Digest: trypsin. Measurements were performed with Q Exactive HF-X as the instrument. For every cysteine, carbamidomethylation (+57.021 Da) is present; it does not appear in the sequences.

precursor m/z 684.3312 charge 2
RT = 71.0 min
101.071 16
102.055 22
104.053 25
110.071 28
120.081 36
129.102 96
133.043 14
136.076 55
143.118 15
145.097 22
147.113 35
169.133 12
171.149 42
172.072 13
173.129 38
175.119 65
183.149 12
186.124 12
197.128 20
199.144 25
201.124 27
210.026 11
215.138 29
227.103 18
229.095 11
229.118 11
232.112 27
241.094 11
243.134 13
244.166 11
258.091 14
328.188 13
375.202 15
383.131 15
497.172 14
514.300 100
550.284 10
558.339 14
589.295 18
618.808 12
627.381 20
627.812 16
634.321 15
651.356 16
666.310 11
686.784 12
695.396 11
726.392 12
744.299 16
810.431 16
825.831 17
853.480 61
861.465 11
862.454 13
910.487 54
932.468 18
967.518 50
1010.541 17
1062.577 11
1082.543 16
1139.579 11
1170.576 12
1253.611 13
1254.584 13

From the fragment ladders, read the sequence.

The 2+ precursor at m/z 684.3312 corresponds to a neutral mass of 1366.648 Da.

y ions, from the C-terminus, starting at water plus a proton (19.018):
y1 175.119: +156.101 = R
y ion 514.300: +339.181 = residues not identified by this step
y ion 627.381: +113.081 = L/I
y ion 853.480: +226.099 = a gap that may be E + P (this step gives no order)
y ion 910.487: +57.007 = G
y ion 967.518: +57.031 = G
y ion 1082.543: +115.025 = D
y ion 1139.579: +57.036 = G
y ion 1253.611: +114.032 = maybe N, or G + G
Beyond the last y ion, up to the whole peptide (MH+): 114.04 = maybe N, or G + G

In the b series, reading runs from the N-terminus and begins at a proton (1.007):
b ion 172.072: +171.065 = a gap that may be G + N (this step gives no order)
b ion 229.095: +57.023 = G

Given the precursor mass, the b ion at 172.072 and the y ion at 1253.611 break bonds that are 57.02 apart: G

Together the steps give (114.04 Da)GGGDGG(226.099 Da)L(339.181 Da)R, with each open stretch written as its mass. L = Leu or Ile.

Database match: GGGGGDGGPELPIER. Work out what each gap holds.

GG accounts for the 114.04 gap (calc. 114.043).
PE accounts for the 226.099 gap (calc. 226.095).
PIE accounts for the 339.181 gap (calc. 339.179).
Total: 1366.648 Da calculated, 1366.648 Da from the precursor.

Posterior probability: 99%
Annotation:
102.055	E immonium
172.072	b3
175.119	y1
229.095	b4
383.131	b6-18
497.172	b8-18
514.300	y4
618.808	y13-17^2
627.381	y5
853.480	y7
910.487	y8
967.518	y9
1082.543	y10
1139.579	y11
1253.611	y13